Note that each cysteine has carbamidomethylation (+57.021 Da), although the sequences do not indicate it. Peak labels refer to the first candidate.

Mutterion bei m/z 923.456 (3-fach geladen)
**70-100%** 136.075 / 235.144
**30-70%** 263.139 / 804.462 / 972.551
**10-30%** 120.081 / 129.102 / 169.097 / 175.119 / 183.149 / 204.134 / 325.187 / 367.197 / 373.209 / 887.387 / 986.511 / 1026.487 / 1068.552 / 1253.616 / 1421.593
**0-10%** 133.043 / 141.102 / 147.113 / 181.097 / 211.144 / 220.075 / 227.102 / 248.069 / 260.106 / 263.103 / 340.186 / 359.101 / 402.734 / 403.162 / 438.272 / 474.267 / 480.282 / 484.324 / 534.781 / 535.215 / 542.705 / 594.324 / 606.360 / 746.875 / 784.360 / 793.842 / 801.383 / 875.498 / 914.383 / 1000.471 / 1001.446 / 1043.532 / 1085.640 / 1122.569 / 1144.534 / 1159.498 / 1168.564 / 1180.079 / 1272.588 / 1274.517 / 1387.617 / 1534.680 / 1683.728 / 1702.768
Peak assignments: 147.113 -> y1; 204.134 -> y2; 367.197 -> y3; 480.282 -> y4; 594.324 -> y5; 804.462 -> y7; 402.734 -> y7²⁺; 875.498 -> y8; 972.551 -> y9; 1085.640 -> y10; 986.511 -> y17²⁺; 1043.532 -> y18²⁺; 1122.569 -> y20²⁺; 1180.079 -> y21²⁺; 1253.616 -> y22²⁺; 263.139 -> b2; 1683.728 -> b14; 129.102 -> y1-H2O; 235.144 -> a2; 141.102 -> internal PA-CO; 169.097 -> internal PA; 183.149 -> internal IP-CO; 211.144 -> internal IP; 263.103 -> internal FD; 325.187 -> internal PLN; 438.272 -> internal PLNL; 606.360 -> internal PAPLNL; 120.081 -> immonium F; 136.075 -> immonium Y
Possible peptides:
1) YVFDGTNPPYREEDIPAPLNLYGK [very strong]
Elemental formula: C128H186N30O39
Share of listed intensity explained: 67%
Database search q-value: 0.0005
Neutral mass: 2767.346 Da
Cleavage: one end was not made by the enzyme

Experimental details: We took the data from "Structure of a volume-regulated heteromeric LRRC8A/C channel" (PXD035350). Organisms in this study: Homo sapiens and Mus musculus. Affinity-purified LRRC8A/C volume-regulated anion channel complexes from HEK293 cells (endogenous or overexpressed) were analysed by targeted mass spectrometry. Heavy-labelled reference peptides were used to determine the absolute ratio of LRRC8A to LRRC8C subunits. Protease: trypsin. Data were collected on Orbitrap Exploris 480.